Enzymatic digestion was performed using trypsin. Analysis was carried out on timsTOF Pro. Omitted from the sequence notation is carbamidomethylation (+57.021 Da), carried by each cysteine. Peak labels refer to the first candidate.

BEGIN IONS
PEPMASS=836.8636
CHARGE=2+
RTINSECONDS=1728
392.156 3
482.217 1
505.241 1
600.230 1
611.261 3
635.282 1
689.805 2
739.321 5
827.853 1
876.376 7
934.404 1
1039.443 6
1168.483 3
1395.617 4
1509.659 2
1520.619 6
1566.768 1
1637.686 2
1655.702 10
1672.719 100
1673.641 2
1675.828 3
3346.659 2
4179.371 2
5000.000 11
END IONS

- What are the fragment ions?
  y3 +CFR	482.22
y4 +E	611.26
y5 +Q	739.32
y6 +H	876.38
y7 +Y	1039.44
y8 +E	1168.48
y10 +NL	1395.62
y11 +N	1509.66
b3 +YNN	392.16
b4 +L	505.24
b7 +EYH	934.40
y10-17^2	689.81
precursor-18^2	827.85
precursor	1672.72

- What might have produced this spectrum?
  * YNNLEYHQECFR - 0.99